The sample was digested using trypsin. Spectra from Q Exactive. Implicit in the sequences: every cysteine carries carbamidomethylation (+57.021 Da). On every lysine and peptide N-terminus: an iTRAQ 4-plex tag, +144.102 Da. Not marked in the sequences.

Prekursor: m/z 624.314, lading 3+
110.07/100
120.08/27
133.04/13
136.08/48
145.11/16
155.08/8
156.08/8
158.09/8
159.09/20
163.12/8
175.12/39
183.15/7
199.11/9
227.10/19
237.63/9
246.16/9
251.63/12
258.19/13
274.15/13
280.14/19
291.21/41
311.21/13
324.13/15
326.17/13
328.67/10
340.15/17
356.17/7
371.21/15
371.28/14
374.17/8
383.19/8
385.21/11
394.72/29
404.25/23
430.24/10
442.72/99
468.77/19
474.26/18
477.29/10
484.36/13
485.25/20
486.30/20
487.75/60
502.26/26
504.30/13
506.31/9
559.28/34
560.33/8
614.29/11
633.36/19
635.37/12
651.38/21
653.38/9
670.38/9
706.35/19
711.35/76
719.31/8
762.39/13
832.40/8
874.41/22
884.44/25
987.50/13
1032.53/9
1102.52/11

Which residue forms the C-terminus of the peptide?
Arginine, symbol R.

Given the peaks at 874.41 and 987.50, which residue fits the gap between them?
With a residue mass of 113.08, leucine or isoleucine (L/I) matches the gap of 113.09.

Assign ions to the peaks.
175.12 [y1]; 485.25 [y3]; 614.29 [y4]; 711.35 [y5]; 356.17 [y5^2]; 874.41 [y6]; 987.50 [y7]; 1102.52 [y8]; 502.26 [b3]; 251.63 [b3^2]; 559.28 [b4]; 280.14 [b4^2]; 328.67 [b5^2]; 385.21 [b6^2]; 884.44 [b7]; 442.72 [b7^2]; 158.09 [y1-NH3]; 474.26 [a3]; 155.08 [int(GP)]; 199.11 [int(PE-CO)]; 227.10 [int(PE)]; 326.17 [int(PLD)]; 374.17 [int(PEF)]; 383.19 [int(GPLD)]; 110.07 [imm. H]; 120.08 [imm. F]; 136.08 [imm. Y]; 145.11 [tag ion]

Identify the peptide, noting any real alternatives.
* GYHGPLDLYPEFYR, 99%

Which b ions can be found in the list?
b3, b4, b5, b6 and b7.

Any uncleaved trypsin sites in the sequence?
Count: 0.